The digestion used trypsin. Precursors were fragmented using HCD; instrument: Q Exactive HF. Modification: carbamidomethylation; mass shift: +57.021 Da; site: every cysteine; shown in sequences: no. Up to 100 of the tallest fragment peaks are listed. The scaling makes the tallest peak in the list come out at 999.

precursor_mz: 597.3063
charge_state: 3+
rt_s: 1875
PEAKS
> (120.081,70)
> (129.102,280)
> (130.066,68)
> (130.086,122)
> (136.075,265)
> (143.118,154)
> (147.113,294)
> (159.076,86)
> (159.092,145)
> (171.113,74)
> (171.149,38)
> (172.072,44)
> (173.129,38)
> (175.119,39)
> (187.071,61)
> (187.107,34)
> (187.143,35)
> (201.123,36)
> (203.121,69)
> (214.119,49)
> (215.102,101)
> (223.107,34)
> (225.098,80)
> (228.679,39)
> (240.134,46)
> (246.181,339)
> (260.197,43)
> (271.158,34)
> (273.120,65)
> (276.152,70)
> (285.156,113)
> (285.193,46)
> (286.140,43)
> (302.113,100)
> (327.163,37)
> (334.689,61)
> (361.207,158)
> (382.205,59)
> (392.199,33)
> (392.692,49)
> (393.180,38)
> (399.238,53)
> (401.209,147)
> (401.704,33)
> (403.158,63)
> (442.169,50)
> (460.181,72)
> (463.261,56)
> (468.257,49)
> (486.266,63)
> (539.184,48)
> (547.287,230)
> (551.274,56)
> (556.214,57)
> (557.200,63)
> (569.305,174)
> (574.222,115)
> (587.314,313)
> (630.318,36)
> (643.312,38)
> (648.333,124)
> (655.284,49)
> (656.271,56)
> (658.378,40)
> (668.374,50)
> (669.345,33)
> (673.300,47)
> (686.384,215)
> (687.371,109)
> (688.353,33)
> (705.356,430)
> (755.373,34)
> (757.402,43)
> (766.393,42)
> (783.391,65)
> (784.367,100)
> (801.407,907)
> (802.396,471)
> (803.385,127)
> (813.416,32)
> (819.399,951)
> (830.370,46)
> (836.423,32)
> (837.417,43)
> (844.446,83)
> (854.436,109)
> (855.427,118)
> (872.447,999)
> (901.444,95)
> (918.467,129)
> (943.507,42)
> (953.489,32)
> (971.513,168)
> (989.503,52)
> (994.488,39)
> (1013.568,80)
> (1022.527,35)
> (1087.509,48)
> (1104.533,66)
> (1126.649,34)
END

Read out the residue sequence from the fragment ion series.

With m/z 597.3063 and charge 3+, the precursor has a neutral mass of 1788.897 Da.

y series (read from the C-terminus; start 19.018, water plus a proton):
y1 147.113: +128.095 = K
y2 246.181: +99.068 = V
y3 361.207: +115.026 = D
y4 547.287: +186.080 = W
y5 648.333: +101.046 = T
y6 705.356: +57.023 = G
y7 819.399: +114.043 = N
y8 918.467: +99.068 = V
y9 989.503: +71.036 = A
y10 1104.533: +115.030 = D
Whole peptide (MH+) minus the last y ion: 685.37 = unidentified residues

In the b series, reading runs from the N-terminus and begins at a proton (1.007):
b ion 285.193: +284.186 = a gap, perhaps K + R
b ion 399.238: +114.045 = N
b ion 486.266: +87.028 = S
b ion 587.314: +101.048 = T
b ion 686.384: +99.070 = V
b ion 801.407: +115.023 = D
b ion 872.447: +71.040 = A
b ion 971.513: +99.066 = V

Combined: [gap 284.186]NSTVDAVNGTWDVK. These steps give only the mass of each gap.

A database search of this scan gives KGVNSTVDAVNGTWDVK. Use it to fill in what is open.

- KGV: calculated 284.185, observed 284.186
Calculated mass 1788.901 Da; observed 1788.897 Da.

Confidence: 0.99
Peak identities:
129.102  y1-H2O
130.086  y1-NH3
143.118  internal-AV-CO
147.113  y1
159.076  internal-GT
159.092  W immonium
171.113  internal-AV
172.072  internal-NG
173.129  internal-TV-CO
187.071  internal-DA
187.107  internal-VD-CO
201.123  internal-TV
214.119  internal-VN
215.102  internal-VD
246.181  y2
273.120  internal-NGT
285.156  b6-H2O^2
285.193  b3
286.140  internal-VDA
302.113  internal-WD
334.689  b7-H2O^2
361.207  y3
382.205  b4-NH3
392.199  b8-H2O^2
392.692  b8-NH3^2
399.238  b4
401.209  b8^2
403.158  internal-TWD
460.181  internal-GTWD
468.257  b5-H2O
486.266  b5
547.287  y4
569.305  b6-H2O
587.314  b6
630.318  y5-H2O
648.333  y5
668.374  b7-H2O
686.384  b7
705.356  y6
783.391  b8-H2O
801.407  b8
819.399  y7
844.446  a9
854.436  b9-H2O
855.427  b9-NH3
872.447  b9
901.444  y8-NH3
918.467  y8
971.513  b10
989.503  y9
1087.509  y10-NH3
1104.533  y10